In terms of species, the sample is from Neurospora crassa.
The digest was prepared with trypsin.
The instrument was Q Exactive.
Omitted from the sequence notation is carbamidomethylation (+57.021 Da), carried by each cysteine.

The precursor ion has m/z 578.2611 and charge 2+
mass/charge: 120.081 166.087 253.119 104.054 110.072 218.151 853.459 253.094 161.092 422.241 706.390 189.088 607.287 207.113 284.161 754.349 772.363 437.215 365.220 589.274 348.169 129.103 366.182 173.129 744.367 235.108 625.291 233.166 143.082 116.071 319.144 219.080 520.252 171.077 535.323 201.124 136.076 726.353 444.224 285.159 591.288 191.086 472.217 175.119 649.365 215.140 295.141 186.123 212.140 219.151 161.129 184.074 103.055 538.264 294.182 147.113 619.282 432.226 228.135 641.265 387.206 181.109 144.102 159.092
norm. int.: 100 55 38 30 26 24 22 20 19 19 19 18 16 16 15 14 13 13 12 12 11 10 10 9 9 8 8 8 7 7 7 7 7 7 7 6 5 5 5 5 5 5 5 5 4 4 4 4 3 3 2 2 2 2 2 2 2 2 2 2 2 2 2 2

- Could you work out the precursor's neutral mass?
  1154.508 Da, calculated as (m/z − 1.00728) × 2.

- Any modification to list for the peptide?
  No, none to report.

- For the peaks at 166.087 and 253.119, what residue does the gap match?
  The residue mass of serine (S) is 87.032, which matches the gap of 87.032.

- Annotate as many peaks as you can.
  y1 (166.087), y2 (253.119), b2 (253.094), b3 (366.182), b4 (437.215), b5 (538.264), b6 (625.291), b7 (772.363), y2-H2O (235.108), b3-H2O (348.169), b5-H2O (520.252), b6-H2O (607.287), b7-H2O (754.349), a7 (744.367), internal TS-CO (161.092), internal TS-H2O (171.077), internal TS (189.088), internal MS-CO (191.086), internal MS (219.080), Imm-M (104.054), Imm-H (110.072), Imm-F (120.081)

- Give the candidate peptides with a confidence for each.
  HDLATSFMSF (confidence 99%)

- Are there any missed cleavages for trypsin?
  None.